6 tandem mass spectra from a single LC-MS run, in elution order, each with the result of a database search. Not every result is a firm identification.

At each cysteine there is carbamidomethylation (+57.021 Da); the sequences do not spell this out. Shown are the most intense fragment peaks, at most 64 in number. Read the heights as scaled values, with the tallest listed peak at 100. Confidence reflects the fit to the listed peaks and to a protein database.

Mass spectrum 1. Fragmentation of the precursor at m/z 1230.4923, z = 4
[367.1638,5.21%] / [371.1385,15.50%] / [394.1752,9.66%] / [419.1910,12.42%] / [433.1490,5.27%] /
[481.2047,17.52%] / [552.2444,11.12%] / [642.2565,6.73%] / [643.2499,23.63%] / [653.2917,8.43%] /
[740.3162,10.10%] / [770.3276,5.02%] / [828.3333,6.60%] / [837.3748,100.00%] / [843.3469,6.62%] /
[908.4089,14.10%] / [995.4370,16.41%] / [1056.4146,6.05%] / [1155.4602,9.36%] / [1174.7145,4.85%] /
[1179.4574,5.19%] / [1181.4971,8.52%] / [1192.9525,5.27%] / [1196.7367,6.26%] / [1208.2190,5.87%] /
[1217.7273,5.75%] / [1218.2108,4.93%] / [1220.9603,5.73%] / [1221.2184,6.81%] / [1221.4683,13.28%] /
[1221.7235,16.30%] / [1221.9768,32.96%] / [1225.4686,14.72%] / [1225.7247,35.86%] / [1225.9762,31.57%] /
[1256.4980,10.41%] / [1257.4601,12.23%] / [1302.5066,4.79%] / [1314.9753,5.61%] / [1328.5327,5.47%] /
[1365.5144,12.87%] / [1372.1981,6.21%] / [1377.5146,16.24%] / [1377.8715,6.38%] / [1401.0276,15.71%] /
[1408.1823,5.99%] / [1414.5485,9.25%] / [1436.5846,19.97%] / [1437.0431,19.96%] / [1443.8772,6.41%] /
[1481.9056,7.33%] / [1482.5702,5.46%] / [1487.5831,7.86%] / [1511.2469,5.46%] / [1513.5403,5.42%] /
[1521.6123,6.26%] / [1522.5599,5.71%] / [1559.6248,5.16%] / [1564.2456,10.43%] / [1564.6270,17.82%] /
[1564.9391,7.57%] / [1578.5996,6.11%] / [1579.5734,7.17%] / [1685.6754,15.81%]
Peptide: not identified

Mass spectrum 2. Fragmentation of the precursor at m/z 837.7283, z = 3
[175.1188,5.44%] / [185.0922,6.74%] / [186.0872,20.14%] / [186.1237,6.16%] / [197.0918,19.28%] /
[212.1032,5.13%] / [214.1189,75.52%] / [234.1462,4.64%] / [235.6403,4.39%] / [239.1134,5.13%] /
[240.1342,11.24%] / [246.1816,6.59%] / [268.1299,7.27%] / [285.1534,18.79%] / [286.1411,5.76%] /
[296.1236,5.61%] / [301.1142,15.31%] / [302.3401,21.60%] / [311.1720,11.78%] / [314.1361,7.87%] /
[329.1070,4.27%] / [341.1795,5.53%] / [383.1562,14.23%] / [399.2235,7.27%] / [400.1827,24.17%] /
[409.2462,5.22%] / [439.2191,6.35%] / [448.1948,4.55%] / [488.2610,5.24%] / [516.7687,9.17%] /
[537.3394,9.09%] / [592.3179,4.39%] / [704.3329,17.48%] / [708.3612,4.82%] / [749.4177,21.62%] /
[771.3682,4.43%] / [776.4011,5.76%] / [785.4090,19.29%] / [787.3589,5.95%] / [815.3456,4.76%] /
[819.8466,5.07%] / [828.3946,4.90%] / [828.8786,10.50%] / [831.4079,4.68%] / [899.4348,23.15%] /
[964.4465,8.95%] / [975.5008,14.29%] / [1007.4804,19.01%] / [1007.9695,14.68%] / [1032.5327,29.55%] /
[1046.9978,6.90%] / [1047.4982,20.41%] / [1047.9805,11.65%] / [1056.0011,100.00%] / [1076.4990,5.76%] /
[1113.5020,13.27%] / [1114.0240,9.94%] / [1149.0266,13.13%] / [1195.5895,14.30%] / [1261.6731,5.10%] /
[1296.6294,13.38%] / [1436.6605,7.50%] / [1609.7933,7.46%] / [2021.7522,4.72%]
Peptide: no confident match

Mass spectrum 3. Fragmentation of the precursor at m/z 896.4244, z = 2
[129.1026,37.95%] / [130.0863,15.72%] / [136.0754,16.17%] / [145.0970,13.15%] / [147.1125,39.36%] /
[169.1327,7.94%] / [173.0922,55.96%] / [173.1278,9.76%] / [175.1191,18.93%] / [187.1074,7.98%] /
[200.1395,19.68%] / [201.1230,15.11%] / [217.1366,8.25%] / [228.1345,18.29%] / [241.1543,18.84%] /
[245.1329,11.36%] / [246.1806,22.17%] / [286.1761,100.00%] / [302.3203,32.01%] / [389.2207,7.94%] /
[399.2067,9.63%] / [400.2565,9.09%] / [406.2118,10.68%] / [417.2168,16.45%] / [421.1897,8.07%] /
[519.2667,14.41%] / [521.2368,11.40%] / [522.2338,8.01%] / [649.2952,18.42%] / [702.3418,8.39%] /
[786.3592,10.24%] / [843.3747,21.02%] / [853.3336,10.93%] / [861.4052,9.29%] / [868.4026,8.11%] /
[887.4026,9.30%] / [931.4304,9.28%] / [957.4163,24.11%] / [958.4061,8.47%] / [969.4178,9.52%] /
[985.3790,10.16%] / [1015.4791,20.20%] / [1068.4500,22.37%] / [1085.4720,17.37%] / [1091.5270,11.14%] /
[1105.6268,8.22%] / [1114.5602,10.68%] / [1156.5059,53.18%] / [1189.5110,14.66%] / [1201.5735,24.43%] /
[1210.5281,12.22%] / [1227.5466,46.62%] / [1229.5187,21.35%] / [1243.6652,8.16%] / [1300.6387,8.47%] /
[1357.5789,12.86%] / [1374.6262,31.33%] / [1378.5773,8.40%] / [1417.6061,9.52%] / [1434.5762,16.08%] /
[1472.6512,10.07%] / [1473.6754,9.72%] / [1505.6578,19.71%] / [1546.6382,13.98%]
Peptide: TALMFAAQNGHQDCVK picked at isotope +1 (high)
Chemical formula: C75H119N23O24S2
Share of listed intensity explained: 60%
Stretches of unproven order: T1-A2
Fragment ions: 129.10: y1-H2O | 130.09: y1-NH3 | 145.10: a2 | 147.11: y1 | 173.09: b2 | 217.14: internal LM-CO | 245.13: internal LM | 246.18: y2 | 286.18: b3 | 389.22: a4 | 399.21: b4-H2O | 406.21: y3 | 417.22: b4 | 421.19: internal MFAA | 521.24: y4 | 649.30: y5 | 786.36: y6 | 843.37: y7 | 887.40: precursor-NH3^2 | 931.43: b9-NH3 | 957.42: y8 | 1068.45: y9-NH3 | 1085.47: y9 | 1156.51: y10 | 1210.53: y11-NH3 | 1227.55: y11 | 1357.58: y12-NH3 | 1374.63: y12 | 1505.66: y13

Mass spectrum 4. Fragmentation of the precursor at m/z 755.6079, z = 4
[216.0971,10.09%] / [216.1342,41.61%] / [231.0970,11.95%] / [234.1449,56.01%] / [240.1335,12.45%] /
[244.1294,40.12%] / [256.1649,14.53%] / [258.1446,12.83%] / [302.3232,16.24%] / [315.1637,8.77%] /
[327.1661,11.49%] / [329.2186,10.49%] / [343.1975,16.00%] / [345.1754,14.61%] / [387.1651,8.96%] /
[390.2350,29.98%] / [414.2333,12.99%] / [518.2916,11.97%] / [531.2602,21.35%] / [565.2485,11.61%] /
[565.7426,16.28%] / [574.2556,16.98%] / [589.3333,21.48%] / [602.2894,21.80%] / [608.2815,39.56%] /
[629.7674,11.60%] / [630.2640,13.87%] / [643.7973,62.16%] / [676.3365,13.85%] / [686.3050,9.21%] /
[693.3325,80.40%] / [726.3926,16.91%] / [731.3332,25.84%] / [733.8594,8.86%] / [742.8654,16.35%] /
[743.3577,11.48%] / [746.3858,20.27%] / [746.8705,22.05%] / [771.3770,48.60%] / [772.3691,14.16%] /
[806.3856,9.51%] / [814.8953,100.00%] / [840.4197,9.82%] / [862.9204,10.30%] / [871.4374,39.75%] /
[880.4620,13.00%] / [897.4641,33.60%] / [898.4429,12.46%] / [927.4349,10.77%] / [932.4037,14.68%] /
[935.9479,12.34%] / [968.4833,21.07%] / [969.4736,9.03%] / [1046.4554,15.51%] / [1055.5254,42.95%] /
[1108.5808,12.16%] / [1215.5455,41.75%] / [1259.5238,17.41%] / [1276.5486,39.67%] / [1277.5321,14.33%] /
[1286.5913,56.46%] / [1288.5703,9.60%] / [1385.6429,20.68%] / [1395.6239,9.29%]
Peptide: not identified
Several fragments fit a peptide of similar m/z: SKEWAESNNTEISGVVACSAGNHAQGVSK [z=4] - 216.13: b2 | 234.14: y2 | 345.18: b3 | 390.24: y4 | 518.29: y5 | 531.26: b4 | 589.33: y6 | 602.29: b5 | 726.39: y7 | 731.33: b6 | 1046.46: b9 | 1055.53: y11 | 1215.55: y12 | 1276.55: b11 | 1286.59: y13

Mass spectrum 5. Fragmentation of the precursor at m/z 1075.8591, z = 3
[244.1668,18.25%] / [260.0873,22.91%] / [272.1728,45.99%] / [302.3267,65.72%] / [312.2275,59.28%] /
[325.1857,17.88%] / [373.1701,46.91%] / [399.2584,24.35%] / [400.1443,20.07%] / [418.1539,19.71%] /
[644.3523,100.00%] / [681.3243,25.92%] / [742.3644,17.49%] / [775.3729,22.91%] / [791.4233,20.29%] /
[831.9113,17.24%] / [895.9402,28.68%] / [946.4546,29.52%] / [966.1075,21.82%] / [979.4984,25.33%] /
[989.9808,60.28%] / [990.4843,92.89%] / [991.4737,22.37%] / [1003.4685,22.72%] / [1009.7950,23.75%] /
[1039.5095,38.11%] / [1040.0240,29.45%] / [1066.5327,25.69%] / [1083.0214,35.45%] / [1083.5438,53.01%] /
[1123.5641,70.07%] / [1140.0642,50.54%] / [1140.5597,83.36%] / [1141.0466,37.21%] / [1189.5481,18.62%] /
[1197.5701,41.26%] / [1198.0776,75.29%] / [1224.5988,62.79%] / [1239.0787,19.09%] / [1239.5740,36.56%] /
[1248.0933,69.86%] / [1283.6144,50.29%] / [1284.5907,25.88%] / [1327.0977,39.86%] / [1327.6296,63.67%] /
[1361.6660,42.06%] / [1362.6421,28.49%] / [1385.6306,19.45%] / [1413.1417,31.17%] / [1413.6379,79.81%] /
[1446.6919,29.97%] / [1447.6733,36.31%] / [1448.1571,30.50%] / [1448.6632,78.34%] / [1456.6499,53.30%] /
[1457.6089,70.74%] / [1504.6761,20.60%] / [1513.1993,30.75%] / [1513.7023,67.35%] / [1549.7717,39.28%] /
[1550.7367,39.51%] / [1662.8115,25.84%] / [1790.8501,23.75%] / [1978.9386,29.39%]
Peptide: unassigned

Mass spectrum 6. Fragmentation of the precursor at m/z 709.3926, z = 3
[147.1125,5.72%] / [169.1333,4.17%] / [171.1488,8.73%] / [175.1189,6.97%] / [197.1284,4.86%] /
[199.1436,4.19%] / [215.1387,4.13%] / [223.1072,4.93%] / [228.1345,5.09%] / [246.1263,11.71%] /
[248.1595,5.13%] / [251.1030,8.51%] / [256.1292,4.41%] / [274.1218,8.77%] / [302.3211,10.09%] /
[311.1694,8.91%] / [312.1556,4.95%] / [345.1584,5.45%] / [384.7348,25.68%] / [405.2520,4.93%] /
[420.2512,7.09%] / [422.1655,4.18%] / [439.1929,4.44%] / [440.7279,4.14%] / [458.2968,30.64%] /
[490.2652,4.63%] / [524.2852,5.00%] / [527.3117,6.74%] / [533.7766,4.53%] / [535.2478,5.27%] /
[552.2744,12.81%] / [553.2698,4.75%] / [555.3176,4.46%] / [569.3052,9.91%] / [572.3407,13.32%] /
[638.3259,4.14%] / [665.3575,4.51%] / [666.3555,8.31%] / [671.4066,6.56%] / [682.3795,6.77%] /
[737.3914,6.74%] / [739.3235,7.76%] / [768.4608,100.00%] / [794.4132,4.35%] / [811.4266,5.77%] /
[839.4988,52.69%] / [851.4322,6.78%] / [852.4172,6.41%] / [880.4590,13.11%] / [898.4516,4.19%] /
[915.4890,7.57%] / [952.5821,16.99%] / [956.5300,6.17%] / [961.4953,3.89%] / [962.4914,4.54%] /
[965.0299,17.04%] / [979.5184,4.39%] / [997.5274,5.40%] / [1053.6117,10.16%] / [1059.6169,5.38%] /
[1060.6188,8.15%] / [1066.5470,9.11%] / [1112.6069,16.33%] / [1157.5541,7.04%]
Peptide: unidentified

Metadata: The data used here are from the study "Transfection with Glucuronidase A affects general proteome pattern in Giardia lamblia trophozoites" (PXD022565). In terms of species, the sample is from Giardia duodenalis assemblage B. The sample: strain: WBC6; material: trophozoites; genotype: wild type (untransfected); medium: modified TYI-S-33. The enzyme used for digestion was trypsin. The measurements used Q Exactive HF as the mass spectrometer and HCD for fragmentation.